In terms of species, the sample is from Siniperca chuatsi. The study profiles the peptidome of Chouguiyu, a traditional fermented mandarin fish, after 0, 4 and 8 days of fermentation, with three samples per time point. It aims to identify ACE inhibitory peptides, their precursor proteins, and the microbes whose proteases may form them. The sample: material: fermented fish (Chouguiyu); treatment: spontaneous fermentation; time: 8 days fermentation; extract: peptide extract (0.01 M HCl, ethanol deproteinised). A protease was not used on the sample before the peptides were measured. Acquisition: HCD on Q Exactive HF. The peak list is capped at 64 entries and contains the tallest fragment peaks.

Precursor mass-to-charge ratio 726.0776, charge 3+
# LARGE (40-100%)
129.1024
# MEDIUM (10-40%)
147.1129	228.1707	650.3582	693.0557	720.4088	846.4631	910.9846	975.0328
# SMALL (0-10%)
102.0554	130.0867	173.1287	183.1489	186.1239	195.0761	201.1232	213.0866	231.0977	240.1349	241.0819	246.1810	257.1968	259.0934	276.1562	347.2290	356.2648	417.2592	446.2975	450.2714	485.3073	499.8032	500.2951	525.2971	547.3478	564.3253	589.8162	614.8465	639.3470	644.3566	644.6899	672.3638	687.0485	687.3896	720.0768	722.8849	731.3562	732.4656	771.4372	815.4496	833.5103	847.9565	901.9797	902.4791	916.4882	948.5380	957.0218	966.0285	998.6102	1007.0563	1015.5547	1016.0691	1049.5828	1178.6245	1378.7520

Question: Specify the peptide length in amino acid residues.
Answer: Residues: 21.

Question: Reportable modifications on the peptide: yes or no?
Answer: None to report.

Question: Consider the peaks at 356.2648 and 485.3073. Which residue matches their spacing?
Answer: A difference of 129.0425 is observed; it matches glutamate (E), residue mass 129.0426.

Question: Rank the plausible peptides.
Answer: VKKEGGKATVETDTGKTVTVK
How sure: 99%
Other possibilities: none found

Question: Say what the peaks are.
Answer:
imm(E)	102.0554
y1-H2O	129.1024
y1-NH3	130.0867
y1	147.1129
internal-TV-CO	173.1287
internal-GK	186.1239
internal-TV	201.1232
internal-ET-H2O	213.0866
b2	228.1707
internal-ET	231.0977
y2	246.1810
internal-KK	257.1968
y3	347.2290
b3	356.2648
y8²⁺	417.2592
y4	446.2975
b9²⁺	450.2714
b4	485.3073
b10²⁺	499.8032
y10²⁺	525.2971
y5	547.3478
b11²⁺	564.3253
y11²⁺	589.8162
b12²⁺	614.8465
y12²⁺	639.3470
y19³⁺	650.3582
b13²⁺	672.3638
y20³⁺	693.0557
parent-H2O³⁺	720.0768
parent-NH3³⁺	720.4088
b14²⁺	722.8849
y7	732.4656
b16²⁺	815.4496
y8	833.5103
y17²⁺	846.4631
y18-H2O²⁺	901.9797
y18-NH3²⁺	902.4791
y18²⁺	910.9846
y9	948.5380
b19-H2O²⁺	957.0218
b19²⁺	966.0285
y19²⁺	975.0328
b10	998.6102
b20-NH3²⁺	1007.0563
b20²⁺	1015.5547
y10	1049.5828
y11	1178.6245
y13	1378.7520